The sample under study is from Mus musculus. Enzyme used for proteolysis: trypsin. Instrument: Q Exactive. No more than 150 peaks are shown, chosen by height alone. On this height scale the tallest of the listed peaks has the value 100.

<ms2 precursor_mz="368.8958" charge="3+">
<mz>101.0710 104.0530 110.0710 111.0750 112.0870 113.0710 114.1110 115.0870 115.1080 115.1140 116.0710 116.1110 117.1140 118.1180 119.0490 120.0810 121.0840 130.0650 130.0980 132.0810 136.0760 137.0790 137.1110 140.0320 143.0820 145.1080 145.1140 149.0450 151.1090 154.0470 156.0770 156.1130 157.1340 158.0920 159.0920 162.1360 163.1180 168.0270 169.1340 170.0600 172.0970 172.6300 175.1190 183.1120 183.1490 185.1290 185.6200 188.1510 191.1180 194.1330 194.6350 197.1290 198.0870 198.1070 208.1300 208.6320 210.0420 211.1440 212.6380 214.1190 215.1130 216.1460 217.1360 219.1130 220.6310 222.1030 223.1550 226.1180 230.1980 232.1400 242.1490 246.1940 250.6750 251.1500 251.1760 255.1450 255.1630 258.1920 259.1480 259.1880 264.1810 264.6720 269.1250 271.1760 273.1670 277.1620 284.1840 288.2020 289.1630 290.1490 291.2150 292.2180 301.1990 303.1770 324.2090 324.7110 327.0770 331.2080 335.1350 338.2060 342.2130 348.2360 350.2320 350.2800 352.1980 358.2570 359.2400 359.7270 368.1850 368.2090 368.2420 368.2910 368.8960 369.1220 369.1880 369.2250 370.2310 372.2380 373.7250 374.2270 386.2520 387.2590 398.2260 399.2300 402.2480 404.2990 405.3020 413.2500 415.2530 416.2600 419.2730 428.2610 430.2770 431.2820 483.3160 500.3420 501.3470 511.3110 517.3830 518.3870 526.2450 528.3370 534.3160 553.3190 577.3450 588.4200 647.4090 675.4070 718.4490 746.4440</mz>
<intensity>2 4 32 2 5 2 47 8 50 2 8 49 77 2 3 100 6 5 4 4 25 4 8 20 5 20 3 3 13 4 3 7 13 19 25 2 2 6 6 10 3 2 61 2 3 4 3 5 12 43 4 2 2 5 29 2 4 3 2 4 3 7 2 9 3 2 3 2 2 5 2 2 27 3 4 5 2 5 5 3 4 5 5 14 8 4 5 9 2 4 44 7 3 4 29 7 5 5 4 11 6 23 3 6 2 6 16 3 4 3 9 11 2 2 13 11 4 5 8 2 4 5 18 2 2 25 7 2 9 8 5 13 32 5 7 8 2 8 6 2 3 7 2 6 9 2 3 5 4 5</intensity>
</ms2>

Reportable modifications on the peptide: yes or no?
Yes - an iTRAQ 4-plex tag on the N-terminus.

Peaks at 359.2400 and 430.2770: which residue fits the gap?
It works out to 71.0370, which fits alanine (A) (residue mass 71.0371).

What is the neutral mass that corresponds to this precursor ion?
From (m/z − 1.00728) × 3 we get 1103.666 Da.

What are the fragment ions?
m/z 175.1190: y1
m/z 288.2020: y2
m/z 359.2400: y3
m/z 430.2770: y4
m/z 577.3450: y5
m/z 151.1090: b1^2
m/z 415.2530: b2
m/z 208.1300: b2^2
m/z 528.3370: b3
m/z 264.6720: b3^2
m/z 675.4070: b4
m/z 338.2060: b4^2
m/z 746.4440: b5
m/z 373.7250: b5^2
m/z 158.0920: y1-NH3
m/z 271.1760: y2-NH3
m/z 342.2130: y3-NH3
m/z 413.2500: y4-NH3
m/z 398.2260: b2-NH3
m/z 511.3110: b3-NH3
m/z 387.2590: a2
m/z 500.3420: a3
m/z 647.4090: a4
m/z 718.4490: a5
m/z 368.8960: parent^3
m/z 290.1490: internal FAA
m/z 112.0870: imm. R-NH3
m/z 120.0810: imm. F
m/z 145.1080: whole tag
m/z 114.1110: reporter
m/z 115.1080: reporter
m/z 115.1140: reporter
m/z 116.1110: reporter
m/z 117.1140: reporter
m/z 118.1180: reporter 13C
m/z 121.0840: imm. F 13C
m/z 208.6320: b2^2 13C
m/z 374.2270: b5^2 13C
m/z 399.2300: b2-NH3 13C
m/z 431.2820: y4 13C
m/z 501.3470: a3 13C

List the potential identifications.
[iTRAQ4plex]-RNLFAALR
Certainty: high
Runners-up: n/a

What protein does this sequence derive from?
Cilia- and flagella-associated protein 141 (Cfap141, Q9D9D9), residues 43 to 50.